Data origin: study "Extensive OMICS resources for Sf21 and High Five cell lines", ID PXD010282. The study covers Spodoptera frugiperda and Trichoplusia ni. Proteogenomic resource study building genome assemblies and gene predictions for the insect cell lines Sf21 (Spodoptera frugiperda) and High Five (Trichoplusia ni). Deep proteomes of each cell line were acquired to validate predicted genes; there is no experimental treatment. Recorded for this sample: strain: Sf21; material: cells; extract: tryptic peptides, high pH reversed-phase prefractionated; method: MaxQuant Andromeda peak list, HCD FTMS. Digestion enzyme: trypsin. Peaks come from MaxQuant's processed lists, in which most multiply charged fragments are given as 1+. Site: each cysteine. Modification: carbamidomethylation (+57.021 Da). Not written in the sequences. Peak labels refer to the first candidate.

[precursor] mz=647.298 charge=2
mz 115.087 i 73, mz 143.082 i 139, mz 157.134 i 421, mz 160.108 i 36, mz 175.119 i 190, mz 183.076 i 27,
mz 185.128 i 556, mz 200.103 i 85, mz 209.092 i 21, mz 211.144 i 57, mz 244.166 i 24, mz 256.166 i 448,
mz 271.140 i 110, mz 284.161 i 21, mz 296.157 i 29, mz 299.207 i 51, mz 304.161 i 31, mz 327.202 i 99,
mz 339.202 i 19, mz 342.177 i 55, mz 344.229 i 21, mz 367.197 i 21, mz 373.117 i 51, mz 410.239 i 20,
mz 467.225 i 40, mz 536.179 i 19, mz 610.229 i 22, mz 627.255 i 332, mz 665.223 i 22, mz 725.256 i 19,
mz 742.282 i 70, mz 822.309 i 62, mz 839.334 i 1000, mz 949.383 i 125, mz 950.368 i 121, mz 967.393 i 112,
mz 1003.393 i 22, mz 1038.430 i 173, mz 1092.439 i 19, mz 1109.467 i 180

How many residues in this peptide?
Its length is 11 residues.

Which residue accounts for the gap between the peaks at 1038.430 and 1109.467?
A gap of 71.037 fits alanine (A), residue mass 71.037.

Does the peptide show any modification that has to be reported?
No modifications to list.

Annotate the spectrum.
| m/z | ion |
|---|---|
| 175.119 | y_1 |
| 304.161 | y_2 |
| 467.225 | y_3 |
| 627.255 | y_4 |
| 742.282 | y_5 |
| 839.334 | y_6 |
| 967.393 | y_7 |
| 1038.430 | y_8 |
| 1109.467 | y_9 |
| 185.128 | b_2 |
| 256.166 | b_3 |
| 327.202 | b_4 |
| 610.229 | y_4-NH3 |
| 725.256 | y_5-NH3 |
| 822.309 | y_6-NH3 |
| 949.383 | y_7-H2O |
| 950.368 | y_7-NH3 |
| 1092.439 | y_9-NH3 |
| 157.134 | a_2 |
| 299.207 | a_4 |
| 115.087 | internal AA-CO |
| 143.082 | internal AA |
| 200.103 | internal AQ |
| 271.140 | internal AAQ |
| 373.117 | internal PDC |
| 536.179 | internal PDCY |
| 665.223 | internal PDCYE |

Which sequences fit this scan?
{"ALAAQPDCYER": "very high"}

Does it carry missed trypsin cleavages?
There are none.

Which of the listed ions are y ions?
y1, y2, y3, y4, y5, y6, y7, y8 and y9.

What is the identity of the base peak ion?
m/z 839.334 = y_6; the last 6 residues (PDCYER), charge 1+.